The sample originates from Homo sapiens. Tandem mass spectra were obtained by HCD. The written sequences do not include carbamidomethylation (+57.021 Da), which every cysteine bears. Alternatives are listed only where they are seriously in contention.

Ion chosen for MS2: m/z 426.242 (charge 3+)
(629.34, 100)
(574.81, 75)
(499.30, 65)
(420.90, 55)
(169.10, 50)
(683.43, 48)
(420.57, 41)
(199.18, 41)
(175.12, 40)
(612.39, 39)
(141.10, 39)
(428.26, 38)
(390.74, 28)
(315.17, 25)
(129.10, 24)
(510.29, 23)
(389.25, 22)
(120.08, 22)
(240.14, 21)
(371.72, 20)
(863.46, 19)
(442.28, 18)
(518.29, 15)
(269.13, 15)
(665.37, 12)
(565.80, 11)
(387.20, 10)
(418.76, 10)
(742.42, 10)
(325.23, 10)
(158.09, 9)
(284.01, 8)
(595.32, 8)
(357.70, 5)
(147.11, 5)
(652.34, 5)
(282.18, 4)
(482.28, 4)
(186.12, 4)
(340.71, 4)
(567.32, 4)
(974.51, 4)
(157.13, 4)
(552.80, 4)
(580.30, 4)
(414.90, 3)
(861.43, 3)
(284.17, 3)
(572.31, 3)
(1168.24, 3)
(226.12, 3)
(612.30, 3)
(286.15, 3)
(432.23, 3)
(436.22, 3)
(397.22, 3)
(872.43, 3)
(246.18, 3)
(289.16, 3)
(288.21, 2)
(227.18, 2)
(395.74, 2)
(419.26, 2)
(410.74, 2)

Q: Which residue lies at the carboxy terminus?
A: R = arginine.

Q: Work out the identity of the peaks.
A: y_9(2+) at 574.81; precursor-17(3+) 13C at 420.90; precursor-17(3+) at 420.57; y_1 at 175.12; y_8(2+) at 510.29; y_3 at 389.25; imm. F at 120.08; b_2-18 at 240.14; y_7 at 863.46; y_4 at 518.29; y_5 at 665.37; y_9-18(2+) at 565.80; y_1-17 at 158.09; b_5-17 at 595.32; y_3-18(2+) at 186.12; y_7(2+) at 432.23; b_7-17(2+) at 436.22; b_3-17 at 397.22; y_2 at 288.21

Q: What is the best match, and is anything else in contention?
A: KERPTFETLR
ID confidence: secure, 99%

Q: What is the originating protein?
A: Tyrosine-protein kinase FRK (FRK, P42685), residues 475 to 484.